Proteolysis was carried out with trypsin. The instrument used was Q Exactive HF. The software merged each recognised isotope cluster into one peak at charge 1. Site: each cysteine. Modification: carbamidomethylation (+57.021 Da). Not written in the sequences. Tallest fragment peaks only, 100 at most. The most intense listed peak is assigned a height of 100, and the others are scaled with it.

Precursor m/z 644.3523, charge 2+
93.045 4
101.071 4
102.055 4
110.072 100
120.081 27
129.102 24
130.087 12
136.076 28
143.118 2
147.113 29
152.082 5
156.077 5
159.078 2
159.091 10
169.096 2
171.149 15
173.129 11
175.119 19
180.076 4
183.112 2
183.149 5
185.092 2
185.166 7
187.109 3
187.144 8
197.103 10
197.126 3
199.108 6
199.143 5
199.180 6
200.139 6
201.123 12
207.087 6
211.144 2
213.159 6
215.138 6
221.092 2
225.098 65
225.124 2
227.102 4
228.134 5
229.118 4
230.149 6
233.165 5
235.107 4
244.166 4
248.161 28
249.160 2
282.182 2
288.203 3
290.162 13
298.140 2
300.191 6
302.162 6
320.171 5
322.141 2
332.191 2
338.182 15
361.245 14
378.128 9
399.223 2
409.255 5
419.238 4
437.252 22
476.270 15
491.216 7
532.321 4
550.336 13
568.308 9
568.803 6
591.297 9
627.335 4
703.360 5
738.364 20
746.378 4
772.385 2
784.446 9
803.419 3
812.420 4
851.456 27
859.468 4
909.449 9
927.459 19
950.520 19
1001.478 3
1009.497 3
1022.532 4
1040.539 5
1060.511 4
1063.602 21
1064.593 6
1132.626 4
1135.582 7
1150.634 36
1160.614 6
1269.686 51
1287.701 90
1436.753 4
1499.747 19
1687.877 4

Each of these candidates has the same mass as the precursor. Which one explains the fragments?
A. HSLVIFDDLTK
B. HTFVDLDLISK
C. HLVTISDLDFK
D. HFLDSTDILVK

HSLVIFDDLTK, option A.

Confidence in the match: secure
Peaks accounted for: {"110.072": "Imm-H", "1287.701": "precursor", "225.098": "b(2)", "1150.634": "y(10)", "147.113": "y(1)", "248.161": "y(2)", "120.081": "Imm-F", "851.456": "y(7)", "129.102": "y(1)-H2O", "437.252": "b(4)", "1063.602": "y(9)", "738.364": "y(6)", "950.520": "y(8)", "927.459": "b(8)", "476.270": "y(4)", "338.182": "b(3)", "361.245": "y(3)", "550.336": "b(5)", "130.087": "y(1)-NH3", "201.123": "int(SL)", "173.129": "int(SL-CO)", "197.103": "a(2)", "378.128": "int(FDD)", "909.449": "b(8)-H2O", "591.297": "y(5)", "187.144": "int(LT-CO)", "491.216": "int(IFDD)", "185.166": "int(LV-CO)", "213.159": "int(LV)", "300.191": "int(SLV)", "230.149": "y(2)-H2O", "207.087": "b(2)-H2O", "215.138": "int(LT)", "409.255": "a(4)", "320.171": "b(3)-H2O", "1040.539": "b(9)", "419.238": "b(4)-H2O", "229.118": "int(DL)", "532.321": "b(5)-H2O", "1132.626": "y(10)-H2O", "1022.532": "b(9)-H2O", "183.112": "int(SL-H2O)", "282.182": "int(SLV-H2O)"}